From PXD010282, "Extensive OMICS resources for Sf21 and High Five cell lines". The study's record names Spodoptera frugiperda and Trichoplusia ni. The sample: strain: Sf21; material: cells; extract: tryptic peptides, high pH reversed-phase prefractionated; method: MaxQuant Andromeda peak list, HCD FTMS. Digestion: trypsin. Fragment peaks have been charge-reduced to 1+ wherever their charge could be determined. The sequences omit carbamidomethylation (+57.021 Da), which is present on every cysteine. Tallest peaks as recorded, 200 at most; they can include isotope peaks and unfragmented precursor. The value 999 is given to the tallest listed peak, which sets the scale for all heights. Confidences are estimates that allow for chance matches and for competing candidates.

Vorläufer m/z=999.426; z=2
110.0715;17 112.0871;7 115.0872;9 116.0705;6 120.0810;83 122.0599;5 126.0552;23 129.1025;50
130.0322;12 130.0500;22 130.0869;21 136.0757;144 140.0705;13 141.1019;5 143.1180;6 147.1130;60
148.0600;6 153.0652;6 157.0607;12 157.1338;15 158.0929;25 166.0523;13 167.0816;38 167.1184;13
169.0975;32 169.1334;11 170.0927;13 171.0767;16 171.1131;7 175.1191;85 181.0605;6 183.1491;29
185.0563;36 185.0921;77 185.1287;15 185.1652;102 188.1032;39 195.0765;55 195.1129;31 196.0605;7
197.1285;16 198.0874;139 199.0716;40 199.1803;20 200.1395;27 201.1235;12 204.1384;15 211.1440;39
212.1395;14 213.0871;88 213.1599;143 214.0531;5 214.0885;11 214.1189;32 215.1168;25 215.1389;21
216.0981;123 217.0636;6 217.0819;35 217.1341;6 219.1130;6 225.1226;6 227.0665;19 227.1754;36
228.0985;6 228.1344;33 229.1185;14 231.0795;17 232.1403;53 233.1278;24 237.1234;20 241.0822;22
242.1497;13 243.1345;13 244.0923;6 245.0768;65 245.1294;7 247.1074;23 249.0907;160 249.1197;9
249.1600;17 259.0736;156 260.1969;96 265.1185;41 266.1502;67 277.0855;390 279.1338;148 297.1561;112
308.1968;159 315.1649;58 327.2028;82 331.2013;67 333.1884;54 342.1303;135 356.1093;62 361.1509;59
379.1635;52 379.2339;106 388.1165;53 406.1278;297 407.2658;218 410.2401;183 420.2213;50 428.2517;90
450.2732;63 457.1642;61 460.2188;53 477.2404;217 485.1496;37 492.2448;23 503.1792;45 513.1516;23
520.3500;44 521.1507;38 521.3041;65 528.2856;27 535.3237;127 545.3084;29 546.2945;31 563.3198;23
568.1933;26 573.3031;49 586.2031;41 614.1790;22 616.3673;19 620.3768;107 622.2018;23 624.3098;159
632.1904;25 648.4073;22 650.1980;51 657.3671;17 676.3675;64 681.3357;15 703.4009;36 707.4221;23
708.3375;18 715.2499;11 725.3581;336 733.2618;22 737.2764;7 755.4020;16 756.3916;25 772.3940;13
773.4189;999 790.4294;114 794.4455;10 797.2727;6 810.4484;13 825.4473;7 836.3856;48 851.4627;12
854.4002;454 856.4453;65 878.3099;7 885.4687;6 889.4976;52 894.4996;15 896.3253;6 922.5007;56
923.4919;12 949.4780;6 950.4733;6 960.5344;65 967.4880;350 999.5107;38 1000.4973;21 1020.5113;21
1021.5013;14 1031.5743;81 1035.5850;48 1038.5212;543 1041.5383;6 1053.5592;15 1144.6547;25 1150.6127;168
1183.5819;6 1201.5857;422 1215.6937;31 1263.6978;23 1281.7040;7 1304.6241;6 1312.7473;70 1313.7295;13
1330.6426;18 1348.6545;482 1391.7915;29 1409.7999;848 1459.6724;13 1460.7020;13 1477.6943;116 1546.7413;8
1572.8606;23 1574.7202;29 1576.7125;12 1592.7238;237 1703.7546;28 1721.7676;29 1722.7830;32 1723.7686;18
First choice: M[Oxidation]EEN[Deamidated]EFYAIETFGSTGR (prob. 0.99)
Monoisotopic mass: 1996.8360 Da
Cleavages seen: 15 of 16
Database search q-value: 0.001
Matched peaks: 1038.5212 y10, 1348.6545 y12, 854.4002 y8, 1201.5857 y11, 277.0855 b2, 967.4880 y9, 725.3581 y7, 406.1278 b3, 1592.7238 y14, 477.2404 y5, 249.0907 a2, 624.3098 y6, 259.0736 b2-H2O, 136.0757 imm Y, 342.1303 b3-CH4SO, 1477.6943 y13, 213.0871 b2-CH4SO, 175.1191 y1, 120.0810 imm F, 245.0768 int EN[Deamidated], 333.1884 y3, 388.1165 b3-H2O, 232.1403 y2, 460.2188 y5-NH3, 650.1980 b5, 420.2213 y4, 836.3856 y8-H2O, 586.2031 b5-CH4SO, 521.1507 b4, 217.0819 int EN[Deamidated]-CO, 1722.7830 y15 isotope, 1721.7676 y15, 1574.7202 y14-H2O, 1703.7546 y15-H2O, 215.1168 y2-NH3, 632.1904 b5-H2O, 158.0929 y1-NH3, 622.2018 a5, 1020.5113 y10-H2O, 215.1389 int IE-CO, 227.0665 int EN[Deamidated]-H2O, 1330.6426 y12-H2O, 708.3375 y7-NH3, 185.1287 int AI, 157.1338 int AI-CO, 1021.5013 y10-NH3, 243.1345 int IE, 214.0885 b2-CH4SO isotope, 112.0871 imm R-NH3, 225.1226 int IE-H2O, 896.3253 b7-CH4SO, 1183.5819 y11-H2O, 797.2727 b6, 950.4733 y9-H2O isotope, 949.4780 y9-H2O